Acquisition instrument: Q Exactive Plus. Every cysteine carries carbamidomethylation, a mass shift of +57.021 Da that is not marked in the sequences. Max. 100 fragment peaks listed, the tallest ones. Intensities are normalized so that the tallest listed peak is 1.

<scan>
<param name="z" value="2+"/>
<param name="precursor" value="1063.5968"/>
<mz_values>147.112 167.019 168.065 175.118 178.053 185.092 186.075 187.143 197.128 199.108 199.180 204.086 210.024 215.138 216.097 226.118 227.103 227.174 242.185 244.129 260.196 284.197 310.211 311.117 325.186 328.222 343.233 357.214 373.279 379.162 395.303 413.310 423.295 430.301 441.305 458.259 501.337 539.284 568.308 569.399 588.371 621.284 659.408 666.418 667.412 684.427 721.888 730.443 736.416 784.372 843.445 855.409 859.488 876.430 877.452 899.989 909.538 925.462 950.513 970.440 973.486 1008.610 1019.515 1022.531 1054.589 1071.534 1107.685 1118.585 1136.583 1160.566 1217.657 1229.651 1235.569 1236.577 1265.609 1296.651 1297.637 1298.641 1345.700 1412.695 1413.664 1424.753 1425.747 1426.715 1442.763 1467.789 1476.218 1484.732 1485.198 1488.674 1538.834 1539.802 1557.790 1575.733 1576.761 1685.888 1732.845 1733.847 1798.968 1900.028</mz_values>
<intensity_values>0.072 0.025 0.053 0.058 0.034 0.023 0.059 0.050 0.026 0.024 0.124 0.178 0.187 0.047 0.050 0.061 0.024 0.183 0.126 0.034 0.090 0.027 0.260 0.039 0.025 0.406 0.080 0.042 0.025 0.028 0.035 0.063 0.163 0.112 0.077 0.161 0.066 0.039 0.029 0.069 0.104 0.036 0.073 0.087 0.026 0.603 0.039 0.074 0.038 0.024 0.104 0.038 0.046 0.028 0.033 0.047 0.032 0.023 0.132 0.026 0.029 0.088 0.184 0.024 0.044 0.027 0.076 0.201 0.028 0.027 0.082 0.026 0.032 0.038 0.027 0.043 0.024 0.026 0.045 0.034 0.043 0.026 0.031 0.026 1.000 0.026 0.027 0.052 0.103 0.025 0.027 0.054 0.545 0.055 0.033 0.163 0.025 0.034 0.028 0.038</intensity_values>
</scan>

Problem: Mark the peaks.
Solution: {"1442.763": "y14", "684.427": "b6", "1557.790": "y15", "328.222": "b3", "310.211": "b3-18", "1118.585": "y11", "1019.515": "y10", "227.174": "b2", "423.295": "b4-18", "1685.888": "y16", "458.259": "int TLKD", "950.513": "y18^2", "242.185": "y2-18", "199.180": "a2", "430.301": "y4", "843.445": "y16^2", "588.371": "y6", "260.196": "y2", "1008.610": "b9", "666.418": "b6-18", "1217.657": "y12", "343.233": "int TLK", "441.305": "b4", "1107.685": "b10", "730.443": "y8", "659.408": "y7", "147.112": "y1", "569.399": "b5", "501.337": "y5", "413.310": "a4", "226.118": "int PQ", "216.097": "int SAG", "187.143": "int IT-28", "215.138": "int IT", "899.989": "y17^2", "859.488": "y9", "1345.700": "y13", "1054.589": "precursor-18^2", "357.214": "int LKD", "721.888": "y14^2", "1900.028": "y18", "244.129": "int KD", "877.452": "b17^2", "909.538": "b8", "1425.747": "y14-17", "1798.968": "y17", "284.197": "int GLL", "1538.834": "b14", "1467.789": "b13", "197.128": "int IT-18", "667.412": "b6-18 iso1", "1424.753": "y14-18", "373.279": "y3", "325.186": "int PQV"}

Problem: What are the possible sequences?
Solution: LITLKDPQVVCEAASAGLLK
Probability correct: 99%
Alternatives: none found

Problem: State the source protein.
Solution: Nuclear receptor subfamily 0 group B member 1 (Nr0b1, Q61066), residues 247 to 266.

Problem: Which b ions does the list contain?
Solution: b2, b3, b4, b5, b6, b8, b9, b10, b13, b14 and b17.

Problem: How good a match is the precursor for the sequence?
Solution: The m/z should be 1063.5981 in theory, so the error is -1.2 ppm.